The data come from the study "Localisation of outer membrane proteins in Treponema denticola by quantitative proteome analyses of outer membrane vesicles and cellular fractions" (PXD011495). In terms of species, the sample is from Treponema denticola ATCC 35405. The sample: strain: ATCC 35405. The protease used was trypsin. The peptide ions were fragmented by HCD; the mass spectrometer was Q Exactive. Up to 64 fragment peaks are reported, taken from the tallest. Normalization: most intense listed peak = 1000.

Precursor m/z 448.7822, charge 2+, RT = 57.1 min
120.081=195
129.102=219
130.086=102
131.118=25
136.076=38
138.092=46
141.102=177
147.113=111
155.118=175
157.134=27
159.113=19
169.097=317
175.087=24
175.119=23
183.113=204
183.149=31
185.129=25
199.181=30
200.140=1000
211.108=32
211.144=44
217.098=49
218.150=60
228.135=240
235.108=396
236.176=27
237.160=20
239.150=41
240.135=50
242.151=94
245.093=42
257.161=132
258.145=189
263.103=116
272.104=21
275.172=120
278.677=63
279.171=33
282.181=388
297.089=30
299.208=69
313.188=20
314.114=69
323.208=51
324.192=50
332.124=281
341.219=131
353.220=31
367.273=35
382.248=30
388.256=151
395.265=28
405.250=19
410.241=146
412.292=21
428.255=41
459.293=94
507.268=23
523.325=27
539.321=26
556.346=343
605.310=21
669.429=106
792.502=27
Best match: NLLPALQK
Estimated probability: 99%
PTMs: none
Precursor error: +0.8 ppm
Matched intensity: 65%
Cleavages seen: 6 of 7
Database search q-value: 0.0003
Protein: AMP-binding enzyme family protein (TDE_2186, Q73KN1)
Position in protein: 239-246
Observed mass: 895.550 Da
Peak assignments: {"129.102": "y_1-H2O", "130.086": "y_1-NH3", "141.102": "internal PA-CO", "147.113": "y_1", "157.134": "internal AL-CO", "169.097": "internal PA", "183.149": "internal LP-CO", "185.129": "internal AL", "200.140": "a_2", "211.108": "b_2-NH3", "211.144": "internal LP", "228.135": "b_2", "242.151": "internal LQ", "257.161": "y_2-H2O", "258.145": "y_2-NH3", "275.172": "y_2", "278.677": "y_5++", "282.181": "internal LPA", "313.188": "internal ALQ", "323.208": "b_3-H2O", "324.192": "b_3-NH3", "341.219": "b_3", "388.256": "y_3", "395.265": "internal LLPA", "410.241": "internal PALQ", "459.293": "y_4", "539.321": "y_5-NH3", "556.346": "y_5", "669.429": "y_6"}